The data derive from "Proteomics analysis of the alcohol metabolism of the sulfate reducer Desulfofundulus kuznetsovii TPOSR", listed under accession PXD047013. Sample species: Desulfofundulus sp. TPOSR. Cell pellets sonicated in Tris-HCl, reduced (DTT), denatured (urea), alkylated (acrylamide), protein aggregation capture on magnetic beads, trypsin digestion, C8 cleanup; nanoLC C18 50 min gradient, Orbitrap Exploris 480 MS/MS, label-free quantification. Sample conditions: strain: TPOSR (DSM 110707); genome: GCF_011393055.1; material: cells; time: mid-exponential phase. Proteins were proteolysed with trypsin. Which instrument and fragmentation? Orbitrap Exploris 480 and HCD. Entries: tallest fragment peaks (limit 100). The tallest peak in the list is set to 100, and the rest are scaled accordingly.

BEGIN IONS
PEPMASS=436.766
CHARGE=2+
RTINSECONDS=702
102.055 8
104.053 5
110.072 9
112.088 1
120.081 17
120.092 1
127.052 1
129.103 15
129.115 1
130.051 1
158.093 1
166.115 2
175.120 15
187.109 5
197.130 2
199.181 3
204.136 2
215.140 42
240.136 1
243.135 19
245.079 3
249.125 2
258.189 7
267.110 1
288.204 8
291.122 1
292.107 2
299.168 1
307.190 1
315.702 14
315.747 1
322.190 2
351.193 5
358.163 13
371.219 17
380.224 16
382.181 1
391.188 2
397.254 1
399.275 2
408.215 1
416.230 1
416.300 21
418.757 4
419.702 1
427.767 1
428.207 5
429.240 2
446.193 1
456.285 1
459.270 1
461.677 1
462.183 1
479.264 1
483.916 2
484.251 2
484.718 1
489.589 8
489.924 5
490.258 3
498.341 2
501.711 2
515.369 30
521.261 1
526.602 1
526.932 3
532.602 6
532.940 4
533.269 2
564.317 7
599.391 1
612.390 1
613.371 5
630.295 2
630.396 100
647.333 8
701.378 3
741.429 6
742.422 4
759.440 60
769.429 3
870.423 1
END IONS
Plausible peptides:
1. LEDVKIR 50%
2. LEDVKLR 50%
The I/L forms fit the peaks equally well.
Measured neutral mass: 871.517 Da
Fragment assignments (top candidate): y1 175.120, y2 288.204, y3 416.300, y4 515.369, y4^2+ 258.189, y5 630.396, y5^2+ 315.702, y6 759.440, y6^2+ 380.224, b2 243.135, b3 358.163, y1-17 158.093, y3-17 399.275, y4-17 498.341, y5-18 612.390, y5-17 613.371, y5-17^2+ 307.190, y6-18 741.429, y6-18^2+ 371.219, a2 215.140, int(ED) 245.079, int(DVKI) 456.285, imm(E) 102.055, imm(R-17) 112.088, imm(R) 129.115